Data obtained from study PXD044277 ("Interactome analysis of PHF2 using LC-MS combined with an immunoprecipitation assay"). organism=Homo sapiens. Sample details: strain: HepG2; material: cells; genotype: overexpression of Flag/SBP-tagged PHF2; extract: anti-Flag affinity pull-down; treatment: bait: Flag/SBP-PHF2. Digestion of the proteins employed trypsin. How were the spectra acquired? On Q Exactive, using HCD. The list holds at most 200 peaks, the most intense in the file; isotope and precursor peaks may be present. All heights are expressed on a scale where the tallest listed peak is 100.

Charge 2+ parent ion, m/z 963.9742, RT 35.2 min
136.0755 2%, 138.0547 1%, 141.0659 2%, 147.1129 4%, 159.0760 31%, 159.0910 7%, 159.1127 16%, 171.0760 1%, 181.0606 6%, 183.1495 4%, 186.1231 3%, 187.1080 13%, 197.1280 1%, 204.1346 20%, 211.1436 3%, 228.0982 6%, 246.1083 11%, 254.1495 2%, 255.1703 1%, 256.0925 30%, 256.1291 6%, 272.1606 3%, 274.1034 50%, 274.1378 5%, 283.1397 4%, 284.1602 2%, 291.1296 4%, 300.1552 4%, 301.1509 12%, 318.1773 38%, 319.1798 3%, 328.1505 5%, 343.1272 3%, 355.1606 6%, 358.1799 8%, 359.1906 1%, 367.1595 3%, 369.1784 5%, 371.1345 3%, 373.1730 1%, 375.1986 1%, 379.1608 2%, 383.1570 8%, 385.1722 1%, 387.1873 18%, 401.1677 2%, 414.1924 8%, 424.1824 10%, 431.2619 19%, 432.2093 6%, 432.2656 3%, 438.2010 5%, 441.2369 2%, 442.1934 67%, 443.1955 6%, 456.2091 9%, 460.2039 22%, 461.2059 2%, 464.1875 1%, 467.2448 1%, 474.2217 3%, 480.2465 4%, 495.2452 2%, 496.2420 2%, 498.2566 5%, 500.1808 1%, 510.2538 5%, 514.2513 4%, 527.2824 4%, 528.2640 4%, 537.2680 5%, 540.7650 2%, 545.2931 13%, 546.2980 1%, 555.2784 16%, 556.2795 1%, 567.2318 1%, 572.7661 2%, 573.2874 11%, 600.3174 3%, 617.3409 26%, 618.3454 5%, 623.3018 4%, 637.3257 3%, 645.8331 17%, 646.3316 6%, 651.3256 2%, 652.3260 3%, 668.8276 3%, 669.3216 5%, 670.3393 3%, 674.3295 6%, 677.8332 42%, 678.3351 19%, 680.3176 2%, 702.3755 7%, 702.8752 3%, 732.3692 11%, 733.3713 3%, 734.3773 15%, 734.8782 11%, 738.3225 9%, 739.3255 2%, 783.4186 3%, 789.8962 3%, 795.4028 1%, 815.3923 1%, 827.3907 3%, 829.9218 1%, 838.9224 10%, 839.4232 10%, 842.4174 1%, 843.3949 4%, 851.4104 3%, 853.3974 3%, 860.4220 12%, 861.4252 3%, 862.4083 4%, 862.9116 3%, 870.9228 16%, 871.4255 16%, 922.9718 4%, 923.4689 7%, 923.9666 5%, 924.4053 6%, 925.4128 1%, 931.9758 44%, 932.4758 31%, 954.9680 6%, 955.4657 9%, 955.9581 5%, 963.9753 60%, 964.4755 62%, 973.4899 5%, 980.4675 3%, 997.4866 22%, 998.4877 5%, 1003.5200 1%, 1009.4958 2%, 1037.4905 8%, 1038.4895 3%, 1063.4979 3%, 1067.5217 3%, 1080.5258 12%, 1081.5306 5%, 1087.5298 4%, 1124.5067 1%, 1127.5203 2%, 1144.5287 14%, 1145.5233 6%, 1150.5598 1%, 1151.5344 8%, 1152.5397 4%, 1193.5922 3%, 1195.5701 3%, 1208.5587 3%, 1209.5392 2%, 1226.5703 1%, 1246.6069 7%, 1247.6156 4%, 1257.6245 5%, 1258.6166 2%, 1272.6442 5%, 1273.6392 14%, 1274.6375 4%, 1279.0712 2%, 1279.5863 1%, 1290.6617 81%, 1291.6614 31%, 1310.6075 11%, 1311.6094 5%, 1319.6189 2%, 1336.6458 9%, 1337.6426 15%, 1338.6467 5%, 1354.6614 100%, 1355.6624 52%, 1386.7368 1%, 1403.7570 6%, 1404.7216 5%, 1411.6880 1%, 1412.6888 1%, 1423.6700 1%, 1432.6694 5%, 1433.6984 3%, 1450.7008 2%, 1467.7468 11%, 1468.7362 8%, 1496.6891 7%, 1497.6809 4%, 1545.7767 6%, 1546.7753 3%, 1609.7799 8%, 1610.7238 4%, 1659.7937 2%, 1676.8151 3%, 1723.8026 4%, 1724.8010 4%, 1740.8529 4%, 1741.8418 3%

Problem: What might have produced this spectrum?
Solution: SVSE[Carbamidomethyl]LPIM[Oxidation]HQDWLNGK - high

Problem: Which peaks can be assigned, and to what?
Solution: 147.11 = y(1) +K, 204.13 = y(2) +G, 318.18 = y(3) +N, 431.26 = y(4) +L, 617.34 = y(5) +W, 732.37 = y(6) +D, 860.42 = y(7) +Q, 997.49 = y(8) +H, 1144.53 = y(9) +M[Oxidation], 572.77 = y(9)^2, 1354.66 = y(11) +PI, 677.83 = y(11)^2, 1467.75 = y(12) +L, 734.38 = y(12)^2, 1740.85 = y(14) +SE[Carbamidomethyl], 870.92 = y(14)^2, 187.11 = b(2) +SV, 274.14 = b(3) +S, 460.20 = b(4) +E[Carbamidomethyl], 573.29 = b(5) +L, 670.34 = b(6) +P, 783.42 = b(7) +I, 1067.52 = b(9) +M[Oxidation]H, 1195.57 = b(10) +Q, 1310.61 = b(11) +D, 1496.69 = b(12) +W, 1609.78 = b(13) +L, 1723.80 = b(14) +N, 862.41 = b(14)^2, 186.12 = y(2)-H2O, 301.15 = y(3)-NH3, 600.32 = y(5)-NH3, 842.42 = y(7)-H2O, 843.39 = y(7)-NH3, 980.47 = y(8)-NH3, 1080.53 = y(9)-CH4SO, 540.77 = y(9)-CH4SO^2, 1290.66 = y(11)-CH4SO, 1336.65 = y(11)-H2O, 1337.64 = y(11)-NH3, 645.83 = y(11)-CH4SO^2, 668.83 = y(11)-H2O^2, 669.32 = y(11)-NH3^2, 702.38 = y(12)-CH4SO^2, 838.92 = y(14)-CH4SO^2, 256.13 = b(3)-H2O, 442.19 = b(4)-H2O, 555.28 = b(5)-H2O, 652.33 = b(6)-H2O, 1003.52 = b(9)-CH4SO, 1246.61 = b(11)-CH4SO, 1545.78 = b(13)-CH4SO, 853.40 = b(14)-H2O^2, 159.11 = a(2), 432.21 = a(4), 545.29 = a(5), 931.98 = prec-CH4SO^2, 954.97 = prec-H2O^2, 955.47 = prec-NH3^2, 963.98 = prec^2, 183.15 = int LP-CO, 211.14 = int LP, 246.11 = int SE[Carbamidomethyl]-CO, 256.09 = int SE[Carbamidomethyl]-H2O, 272.16 = int E[Carbamidomethyl]L-CO, 274.10 = int SE[Carbamidomethyl], 300.16 = int E[Carbamidomethyl]L, 355.16 = int VSE[Carbamidomethyl]-H2O, 358.18 = int PIM[Oxidation], 369.18 = int SE[Carbamidomethyl]L-H2O, 373.17 = int VSE[Carbamidomethyl], 387.19 = int SE[Carbamidomethyl]L, 567.23 = int HQDW, 623.30 = int PIM[Oxidation]HQ, 738.32 = int PIM[Oxidation]HQD, 159.09 = Imm-W, 319.18 = y(3) iso1, 432.27 = y(4) iso1, 443.20 = b(4)-H2O iso1, 461.21 = b(4) iso1, 546.30 = a(5) iso1, 556.28 = b(5)-H2O iso1, 618.35 = y(5) iso1, 646.33 = y(11)-CH4SO^2 iso1, 678.34 = y(11)^2 iso1, 702.88 = y(12)-CH4SO^2 iso1, 733.37 = y(6) iso1, 734.88 = y(12)^2 iso1, 739.33 = int PIM[Oxidation]HQD iso1, 839.42 = y(14)-CH4SO^2 iso1, 861.43 = y(7) iso1, 862.91 = b(14)^2 iso1, 871.43 = y(14)^2 iso1, 932.48 = prec-CH4SO^2 iso1, 964.48 = prec^2 iso1, 998.49 = y(8) iso1, 1081.53 = y(9)-CH4SO iso1, 1145.52 = y(9) iso1, 1247.62 = b(11)-CH4SO iso1, 1291.66 = y(11)-CH4SO iso1, 1311.61 = b(11) iso1, 1338.65 = y(11)-NH3 iso1, 1355.66 = y(11) iso1, 1497.68 = b(12) iso1, 1546.78 = b(13)-CH4SO iso1, 1724.80 = b(14) iso1, 1741.84 = y(14) iso1

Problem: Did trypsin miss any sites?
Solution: Count: 0.

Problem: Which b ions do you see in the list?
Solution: b2, b3, b4, b5, b6, b7, b9, b10, b11, b12, b13 and b14.